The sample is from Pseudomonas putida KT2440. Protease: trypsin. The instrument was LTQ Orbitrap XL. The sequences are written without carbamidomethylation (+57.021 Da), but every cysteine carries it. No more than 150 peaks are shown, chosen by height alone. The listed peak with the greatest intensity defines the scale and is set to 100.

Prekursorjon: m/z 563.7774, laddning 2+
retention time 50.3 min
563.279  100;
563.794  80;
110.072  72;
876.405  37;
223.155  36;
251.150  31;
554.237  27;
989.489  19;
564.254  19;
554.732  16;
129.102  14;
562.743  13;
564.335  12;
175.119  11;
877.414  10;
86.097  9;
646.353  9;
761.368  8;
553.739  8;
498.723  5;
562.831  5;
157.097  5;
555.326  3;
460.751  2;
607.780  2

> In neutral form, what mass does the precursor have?
The m/z less the proton mass (1.00728), all multiplied by 2, is 1125.540 Da.

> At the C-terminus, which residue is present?
It is arginine (R).

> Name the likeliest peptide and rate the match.
HLDDTGELAR, almost certain

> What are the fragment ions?
H immonium = 110.072; y8 = 876.405; a2 = 223.155; b2 = 251.150; y9 = 989.489; y1 = 175.119; y8 iso1 = 877.414; L/I immonium = 86.097; y6 = 646.353

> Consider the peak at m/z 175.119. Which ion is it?
m/z: 175.119 | Ion: y1 | Description: the last residue (R), charge 1+

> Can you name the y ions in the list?
y1, y6, y8 and y9.

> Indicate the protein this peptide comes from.
Recombinase-related protein (PP_1118, Q88NT6), residues 59 to 68.